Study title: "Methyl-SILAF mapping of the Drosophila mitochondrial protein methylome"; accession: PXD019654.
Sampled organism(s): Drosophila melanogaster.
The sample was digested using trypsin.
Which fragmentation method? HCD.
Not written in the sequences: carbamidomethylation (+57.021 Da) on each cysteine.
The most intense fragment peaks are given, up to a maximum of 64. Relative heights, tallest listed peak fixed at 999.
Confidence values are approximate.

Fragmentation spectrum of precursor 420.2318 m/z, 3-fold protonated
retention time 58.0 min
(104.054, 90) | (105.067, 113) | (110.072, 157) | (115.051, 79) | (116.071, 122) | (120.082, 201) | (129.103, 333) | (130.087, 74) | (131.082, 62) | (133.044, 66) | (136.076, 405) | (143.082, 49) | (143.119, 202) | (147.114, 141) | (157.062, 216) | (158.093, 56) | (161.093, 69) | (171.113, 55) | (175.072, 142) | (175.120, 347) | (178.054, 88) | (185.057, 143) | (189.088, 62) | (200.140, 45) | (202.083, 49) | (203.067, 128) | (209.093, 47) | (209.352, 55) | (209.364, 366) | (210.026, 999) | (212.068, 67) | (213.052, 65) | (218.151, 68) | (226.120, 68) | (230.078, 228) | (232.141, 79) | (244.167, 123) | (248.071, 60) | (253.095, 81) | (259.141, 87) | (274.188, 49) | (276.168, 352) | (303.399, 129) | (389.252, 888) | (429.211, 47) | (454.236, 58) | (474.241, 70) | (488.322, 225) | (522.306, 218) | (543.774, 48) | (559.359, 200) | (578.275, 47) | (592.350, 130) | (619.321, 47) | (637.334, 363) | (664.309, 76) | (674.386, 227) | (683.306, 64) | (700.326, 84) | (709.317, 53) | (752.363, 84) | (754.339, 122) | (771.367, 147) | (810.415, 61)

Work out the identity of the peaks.
175.12 [y1], 276.17 [y2], 389.25 [y3], 488.32 [y4], 559.36 [y5], 674.39 [y6], 230.08 [b2], 700.33 [b6], 771.37 [b7], 158.09 [y1-NH3], 259.14 [y2-NH3], 212.07 [b2-H2O], 213.05 [b2-NH3], 683.31 [b6-NH3], 754.34 [b7-NH3], 202.08 [a2], 429.21 [internal NKDA]

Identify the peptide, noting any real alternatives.
1) DNINKDAVITR, very high